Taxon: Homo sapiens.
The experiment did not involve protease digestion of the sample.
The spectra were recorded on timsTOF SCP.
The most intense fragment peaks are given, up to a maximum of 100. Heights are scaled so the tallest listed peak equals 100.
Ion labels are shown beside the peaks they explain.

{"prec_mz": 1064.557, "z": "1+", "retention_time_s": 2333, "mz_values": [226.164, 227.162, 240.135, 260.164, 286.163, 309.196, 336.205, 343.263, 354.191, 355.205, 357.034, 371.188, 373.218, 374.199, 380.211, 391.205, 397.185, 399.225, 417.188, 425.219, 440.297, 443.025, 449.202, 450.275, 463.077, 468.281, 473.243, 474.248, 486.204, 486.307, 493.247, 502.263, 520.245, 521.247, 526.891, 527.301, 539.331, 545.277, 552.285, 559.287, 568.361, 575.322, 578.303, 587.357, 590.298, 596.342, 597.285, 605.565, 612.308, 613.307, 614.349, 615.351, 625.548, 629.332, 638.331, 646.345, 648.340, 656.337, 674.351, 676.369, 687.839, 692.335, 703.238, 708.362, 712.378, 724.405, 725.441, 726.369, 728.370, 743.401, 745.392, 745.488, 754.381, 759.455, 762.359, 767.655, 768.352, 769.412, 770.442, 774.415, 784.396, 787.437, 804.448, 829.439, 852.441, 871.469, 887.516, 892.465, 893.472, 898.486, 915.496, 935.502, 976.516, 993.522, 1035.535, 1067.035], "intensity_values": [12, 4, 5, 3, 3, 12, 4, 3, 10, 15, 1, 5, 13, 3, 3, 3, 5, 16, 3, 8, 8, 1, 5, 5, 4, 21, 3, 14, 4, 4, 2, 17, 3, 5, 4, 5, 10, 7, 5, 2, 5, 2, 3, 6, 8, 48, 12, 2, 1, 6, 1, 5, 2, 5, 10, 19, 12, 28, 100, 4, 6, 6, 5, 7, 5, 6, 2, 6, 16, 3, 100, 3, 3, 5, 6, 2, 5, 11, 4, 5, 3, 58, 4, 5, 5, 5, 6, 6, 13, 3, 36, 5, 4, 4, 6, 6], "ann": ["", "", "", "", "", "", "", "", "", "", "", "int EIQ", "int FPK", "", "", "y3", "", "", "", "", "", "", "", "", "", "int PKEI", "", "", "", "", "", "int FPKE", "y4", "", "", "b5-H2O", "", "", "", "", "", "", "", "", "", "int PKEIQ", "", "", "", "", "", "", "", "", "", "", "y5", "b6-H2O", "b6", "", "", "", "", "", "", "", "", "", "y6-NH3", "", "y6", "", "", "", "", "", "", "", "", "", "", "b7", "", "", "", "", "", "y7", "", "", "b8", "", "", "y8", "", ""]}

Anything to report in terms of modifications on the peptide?
No.

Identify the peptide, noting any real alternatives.
* ATFPKEIQM [confident, 99%]

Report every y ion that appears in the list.
y3, y4, y5, y6, y7 and y8.

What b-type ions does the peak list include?
b6, b7 and b8.

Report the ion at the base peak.
At m/z 745.392: y6, corresponding to the last 6 residues (PKEIQM), charge 1+.